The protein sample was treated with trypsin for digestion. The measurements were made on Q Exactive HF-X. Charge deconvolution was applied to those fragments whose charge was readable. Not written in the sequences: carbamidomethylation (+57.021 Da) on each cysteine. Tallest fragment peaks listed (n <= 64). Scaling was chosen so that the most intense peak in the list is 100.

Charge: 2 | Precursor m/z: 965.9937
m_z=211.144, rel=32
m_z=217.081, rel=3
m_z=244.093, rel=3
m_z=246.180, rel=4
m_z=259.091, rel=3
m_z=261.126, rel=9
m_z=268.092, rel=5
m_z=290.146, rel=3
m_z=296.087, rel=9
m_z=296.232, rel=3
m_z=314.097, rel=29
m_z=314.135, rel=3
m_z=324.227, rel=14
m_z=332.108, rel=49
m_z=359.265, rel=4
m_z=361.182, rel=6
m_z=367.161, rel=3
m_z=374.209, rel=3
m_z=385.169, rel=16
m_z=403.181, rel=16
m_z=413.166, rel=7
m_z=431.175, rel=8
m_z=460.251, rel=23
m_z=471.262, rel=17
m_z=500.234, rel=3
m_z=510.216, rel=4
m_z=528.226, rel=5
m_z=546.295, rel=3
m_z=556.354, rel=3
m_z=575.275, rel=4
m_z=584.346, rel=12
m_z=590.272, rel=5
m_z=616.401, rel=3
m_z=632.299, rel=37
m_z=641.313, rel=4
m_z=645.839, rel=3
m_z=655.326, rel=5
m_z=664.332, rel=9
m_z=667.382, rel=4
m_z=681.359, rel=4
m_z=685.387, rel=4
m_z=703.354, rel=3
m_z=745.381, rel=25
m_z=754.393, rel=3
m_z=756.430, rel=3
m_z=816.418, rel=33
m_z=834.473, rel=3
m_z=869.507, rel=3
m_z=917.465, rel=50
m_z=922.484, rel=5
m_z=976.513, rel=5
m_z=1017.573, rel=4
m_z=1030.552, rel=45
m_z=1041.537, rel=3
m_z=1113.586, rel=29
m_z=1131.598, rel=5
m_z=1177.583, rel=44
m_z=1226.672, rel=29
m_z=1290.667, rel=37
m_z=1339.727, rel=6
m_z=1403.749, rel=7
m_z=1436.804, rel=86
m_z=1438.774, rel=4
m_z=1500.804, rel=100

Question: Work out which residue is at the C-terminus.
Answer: It is arginine (R).

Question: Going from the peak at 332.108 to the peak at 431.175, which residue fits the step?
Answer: They sit 99.067 apart, and that matches valine (V) (residue mass 99.068).

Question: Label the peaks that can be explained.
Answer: 211.144 is int PI, 217.081 is b2, 261.126 is int IM(ox), 290.146 is y2, 314.097 is b3-H2O, 324.227 is int PII, 332.108 is b3, 361.182 is y3, 374.209 is int IIM(ox), 403.181 is a4, 413.166 is b4-H2O, 431.175 is b4, 460.251 is y4, 471.262 is int PIIM(ox), 500.234 is a5, 510.216 is b5-H2O, 528.226 is b5, 575.275 is y5, 584.346 is int PIIM(ox)L, 632.299 is y6, 641.313 is b6, 645.839 is y12²⁺, 745.381 is y7, 754.393 is b7, 816.418 is y8, 917.465 is y9, 1030.552 is y10, 1113.586 is y11-CH4SO, 1177.583 is y11, 1226.672 is y12-CH4SO, 1290.667 is y12, 1403.749 is y13, 1436.804 is y14-CH4SO, 1500.804 is y14

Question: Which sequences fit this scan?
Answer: ESDVPIIM(ox)LTALGDVADR
Assignment confidence: confident

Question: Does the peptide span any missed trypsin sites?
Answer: None.

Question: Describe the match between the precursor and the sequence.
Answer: +0.6 ppm, based on a calculated m/z of 965.9931.